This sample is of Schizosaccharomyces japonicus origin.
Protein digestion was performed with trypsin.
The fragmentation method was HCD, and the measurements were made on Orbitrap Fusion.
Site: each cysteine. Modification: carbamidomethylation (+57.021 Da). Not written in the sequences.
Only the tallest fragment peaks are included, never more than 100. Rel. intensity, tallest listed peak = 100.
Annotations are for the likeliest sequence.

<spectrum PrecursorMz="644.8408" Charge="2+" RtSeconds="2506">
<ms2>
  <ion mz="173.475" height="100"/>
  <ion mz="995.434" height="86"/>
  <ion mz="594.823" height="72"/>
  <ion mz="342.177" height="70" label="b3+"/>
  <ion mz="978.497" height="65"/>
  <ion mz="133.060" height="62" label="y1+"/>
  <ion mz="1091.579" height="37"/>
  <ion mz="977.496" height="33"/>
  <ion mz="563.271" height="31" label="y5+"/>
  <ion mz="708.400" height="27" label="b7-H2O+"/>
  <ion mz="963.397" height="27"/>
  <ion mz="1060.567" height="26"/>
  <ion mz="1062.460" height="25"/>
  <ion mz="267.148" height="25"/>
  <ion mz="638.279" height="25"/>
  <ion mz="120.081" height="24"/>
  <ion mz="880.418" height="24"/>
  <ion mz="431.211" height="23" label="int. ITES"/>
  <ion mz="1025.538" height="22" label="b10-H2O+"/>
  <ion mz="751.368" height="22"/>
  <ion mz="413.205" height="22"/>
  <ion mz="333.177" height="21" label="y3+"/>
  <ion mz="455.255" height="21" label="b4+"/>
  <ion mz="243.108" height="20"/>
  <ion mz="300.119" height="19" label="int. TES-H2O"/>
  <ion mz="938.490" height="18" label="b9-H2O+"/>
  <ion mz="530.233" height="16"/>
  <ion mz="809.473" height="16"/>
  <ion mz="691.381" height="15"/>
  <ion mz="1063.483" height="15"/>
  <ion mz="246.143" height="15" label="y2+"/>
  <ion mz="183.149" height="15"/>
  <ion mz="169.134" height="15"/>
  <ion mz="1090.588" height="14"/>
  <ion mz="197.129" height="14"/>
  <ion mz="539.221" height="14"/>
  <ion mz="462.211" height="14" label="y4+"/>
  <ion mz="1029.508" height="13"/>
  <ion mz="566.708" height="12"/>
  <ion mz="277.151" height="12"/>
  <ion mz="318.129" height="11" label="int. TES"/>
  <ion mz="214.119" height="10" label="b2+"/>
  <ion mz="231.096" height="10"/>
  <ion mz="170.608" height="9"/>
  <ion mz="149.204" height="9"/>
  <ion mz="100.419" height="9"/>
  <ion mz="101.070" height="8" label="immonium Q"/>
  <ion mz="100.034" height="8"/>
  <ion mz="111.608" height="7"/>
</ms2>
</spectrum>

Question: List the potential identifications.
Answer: VNQIGTITESLN
Conf.: 0.99
Competing matches: none

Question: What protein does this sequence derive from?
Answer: phosphopyruvate hydratase (SJAG_02369, B6K2A1), residues 346 to 357; number of other genes with the same peptide: 2.

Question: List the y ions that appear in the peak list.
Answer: y1, y2, y3, y4 and y5.